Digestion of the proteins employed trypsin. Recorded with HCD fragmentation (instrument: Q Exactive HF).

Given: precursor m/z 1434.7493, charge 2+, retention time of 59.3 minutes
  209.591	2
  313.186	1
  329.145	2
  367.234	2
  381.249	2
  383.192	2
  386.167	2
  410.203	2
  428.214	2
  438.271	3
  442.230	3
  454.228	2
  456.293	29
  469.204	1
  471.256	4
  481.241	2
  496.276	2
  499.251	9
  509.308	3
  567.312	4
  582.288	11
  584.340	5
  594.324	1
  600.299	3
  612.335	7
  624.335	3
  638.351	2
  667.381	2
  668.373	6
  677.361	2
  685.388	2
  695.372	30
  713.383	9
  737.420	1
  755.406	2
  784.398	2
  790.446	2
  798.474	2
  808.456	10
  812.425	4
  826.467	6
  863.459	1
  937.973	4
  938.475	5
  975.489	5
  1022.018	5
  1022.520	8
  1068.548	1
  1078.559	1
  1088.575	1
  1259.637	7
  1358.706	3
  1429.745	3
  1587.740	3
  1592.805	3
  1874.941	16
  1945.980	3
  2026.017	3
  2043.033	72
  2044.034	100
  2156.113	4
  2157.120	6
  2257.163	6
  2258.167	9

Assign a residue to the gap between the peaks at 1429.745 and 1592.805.
They sit 163.060 apart, and that matches tyrosine (Y) (residue mass 163.063).

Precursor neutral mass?
2867.484 Da, where the mass equals 2 times (m/z − 1.00728).

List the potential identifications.
IAGAEGITIPAPGQYAVGNIYGSPDPLAR
Confidence: very high

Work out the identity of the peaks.
313.19: b4+
329.15: internal-AGAE
442.23: b5+
456.29: y4+
471.26: a6+
481.24: b6-H2O+
499.25: b6+
584.34: a7+
594.32: b7-H2O+
612.34: b7+
668.37: y6+
685.39: a8+
695.37: b8-H2O+
713.38: b8+
755.41: y7+
798.47: a9+
808.46: b9-H2O+
812.43: y8+
826.47: b9+
937.97: y18++
938.48: y18++ isotope
975.49: y9+
1022.02: y20++
1022.52: y20++ isotope
1078.56: y21++
1088.58: y10+
1259.64: y12+
1358.71: y13+
1429.75: y14+
1592.81: y15+
1874.94: y18+
1945.98: y19+
2026.02: y20-NH3+
2043.03: y20+
2044.03: y20+ isotope
2156.11: y21+
2157.12: y21+ isotope
2257.16: y22+
2258.17: y22+ isotope

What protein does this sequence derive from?
Ferredoxin-dependent glutamate synthase 1 (gltB, P55037), residues 100 to 128.

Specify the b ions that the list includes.
b4, b5, b6, b7, b8 and b9.

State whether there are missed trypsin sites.
No.

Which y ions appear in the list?
y4, y6, y7, y8, y9, y10, y12, y13, y14, y15, y18, y19, y20, y21 and y22.